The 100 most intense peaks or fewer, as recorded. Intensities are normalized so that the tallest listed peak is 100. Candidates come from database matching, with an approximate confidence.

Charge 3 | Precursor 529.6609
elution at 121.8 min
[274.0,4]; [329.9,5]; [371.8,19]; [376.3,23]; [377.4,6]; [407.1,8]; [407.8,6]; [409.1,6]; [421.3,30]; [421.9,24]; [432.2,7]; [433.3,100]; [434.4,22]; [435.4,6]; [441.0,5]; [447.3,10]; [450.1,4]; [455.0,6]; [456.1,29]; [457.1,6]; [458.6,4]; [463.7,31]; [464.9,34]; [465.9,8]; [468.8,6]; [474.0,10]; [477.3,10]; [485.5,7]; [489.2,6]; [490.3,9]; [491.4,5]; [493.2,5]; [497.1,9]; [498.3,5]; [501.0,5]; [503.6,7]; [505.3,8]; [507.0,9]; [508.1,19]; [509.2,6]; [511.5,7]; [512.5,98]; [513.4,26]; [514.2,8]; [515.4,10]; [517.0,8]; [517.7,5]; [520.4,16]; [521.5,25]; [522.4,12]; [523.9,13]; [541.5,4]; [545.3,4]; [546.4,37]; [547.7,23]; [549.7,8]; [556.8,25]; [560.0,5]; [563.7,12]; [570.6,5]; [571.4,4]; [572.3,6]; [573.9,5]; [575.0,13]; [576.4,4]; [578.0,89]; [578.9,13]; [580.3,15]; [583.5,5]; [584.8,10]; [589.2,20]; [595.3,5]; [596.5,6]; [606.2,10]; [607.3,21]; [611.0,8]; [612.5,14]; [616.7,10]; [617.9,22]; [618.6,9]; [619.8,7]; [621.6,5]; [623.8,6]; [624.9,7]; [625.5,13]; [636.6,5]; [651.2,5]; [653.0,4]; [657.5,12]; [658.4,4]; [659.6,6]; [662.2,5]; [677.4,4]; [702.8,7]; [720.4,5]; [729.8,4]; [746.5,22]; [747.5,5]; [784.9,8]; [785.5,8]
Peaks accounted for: {"376.3": "y1 +K[TMT6plex]", "433.3": "y2 +G", "546.4": "y3 +L", "659.6": "y4 +I", "746.5": "y5 +S", "497.1": "y7++ +FV", "595.3": "b3 +[TMT6plex]-VEH", "421.3": "b5++ +FV", "464.9": "b6++ +S", "521.5": "b7++ +I", "578.0": "b8++ +L", "512.5": "b7-H2O++", "523.9": "p-H2O+++", "377.4": "y1 M+1", "434.4": "y2 M+1", "747.5": "y5 M+1"}
Candidate sequences:
* [TMT6plex]-VEHFVSILGK[TMT6plex] (confidence 99%)
Intensity explained: 40% | Backbone bonds with an ion: 6 of 9 | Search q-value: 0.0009 | Observed mass: 1585.961 Da

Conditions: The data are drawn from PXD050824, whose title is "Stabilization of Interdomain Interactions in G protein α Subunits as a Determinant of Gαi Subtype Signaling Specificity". The sample is from Homo sapiens. For digestion, trypsin was used. The measurements used Orbitrap Fusion as the mass spectrometer and CID for fragmentation. Fragment masses are of low resolution, good to about 0.5 m/z.